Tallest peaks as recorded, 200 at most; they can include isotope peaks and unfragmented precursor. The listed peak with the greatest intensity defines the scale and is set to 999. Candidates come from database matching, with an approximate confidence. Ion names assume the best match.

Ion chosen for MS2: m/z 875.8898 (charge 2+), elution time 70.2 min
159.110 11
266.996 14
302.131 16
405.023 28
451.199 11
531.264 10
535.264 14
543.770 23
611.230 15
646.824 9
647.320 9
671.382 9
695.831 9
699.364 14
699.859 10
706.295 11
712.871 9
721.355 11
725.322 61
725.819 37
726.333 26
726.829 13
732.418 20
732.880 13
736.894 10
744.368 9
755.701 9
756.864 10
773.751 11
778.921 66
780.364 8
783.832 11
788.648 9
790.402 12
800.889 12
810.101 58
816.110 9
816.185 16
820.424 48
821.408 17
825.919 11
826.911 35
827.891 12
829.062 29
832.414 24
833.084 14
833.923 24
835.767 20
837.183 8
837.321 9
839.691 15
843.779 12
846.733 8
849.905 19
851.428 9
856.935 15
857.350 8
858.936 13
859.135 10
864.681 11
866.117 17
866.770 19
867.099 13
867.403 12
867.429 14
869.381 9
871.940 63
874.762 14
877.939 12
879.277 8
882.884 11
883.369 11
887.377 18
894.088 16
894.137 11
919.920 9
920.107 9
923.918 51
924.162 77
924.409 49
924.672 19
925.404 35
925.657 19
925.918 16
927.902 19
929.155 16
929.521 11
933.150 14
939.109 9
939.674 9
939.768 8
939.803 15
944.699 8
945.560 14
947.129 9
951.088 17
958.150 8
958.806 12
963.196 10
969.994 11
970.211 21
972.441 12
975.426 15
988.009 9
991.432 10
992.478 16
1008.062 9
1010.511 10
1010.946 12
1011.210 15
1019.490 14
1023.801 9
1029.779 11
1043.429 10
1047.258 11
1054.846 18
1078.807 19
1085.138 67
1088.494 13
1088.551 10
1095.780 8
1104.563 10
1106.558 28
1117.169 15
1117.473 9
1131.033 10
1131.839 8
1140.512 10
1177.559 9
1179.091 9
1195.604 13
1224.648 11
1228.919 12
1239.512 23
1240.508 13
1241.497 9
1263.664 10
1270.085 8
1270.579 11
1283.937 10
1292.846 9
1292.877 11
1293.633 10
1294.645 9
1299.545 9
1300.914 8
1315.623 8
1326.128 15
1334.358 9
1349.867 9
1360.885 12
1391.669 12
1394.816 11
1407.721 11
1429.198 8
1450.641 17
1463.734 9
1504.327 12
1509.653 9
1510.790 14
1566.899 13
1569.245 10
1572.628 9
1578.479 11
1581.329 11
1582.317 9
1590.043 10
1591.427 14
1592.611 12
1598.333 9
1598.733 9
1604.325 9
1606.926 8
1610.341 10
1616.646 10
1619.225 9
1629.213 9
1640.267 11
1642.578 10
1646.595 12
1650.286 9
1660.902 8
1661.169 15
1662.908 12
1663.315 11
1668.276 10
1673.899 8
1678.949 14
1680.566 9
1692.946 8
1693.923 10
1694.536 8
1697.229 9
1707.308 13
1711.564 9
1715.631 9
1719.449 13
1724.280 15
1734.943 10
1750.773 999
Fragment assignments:
- 1750.773: parent
- 725.322: y12^2
- 725.819: y12^2+i
- 1239.512: y10
- 302.131: b3
- 1240.508: y10+i
- 451.199: y4
- 159.110: a2
- 991.432: y8-H2O
Call: SVDPIDDFFTYSC(+57.02)GK (tentative)

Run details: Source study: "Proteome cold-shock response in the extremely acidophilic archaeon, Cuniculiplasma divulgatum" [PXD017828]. The sample derives from Cuniculiplasma divulgatum. Conditions of this sample: strain: S5 (JCM 30642T); material: cells; medium: modified DSMZ medium 88. For digestion, trypsin was used.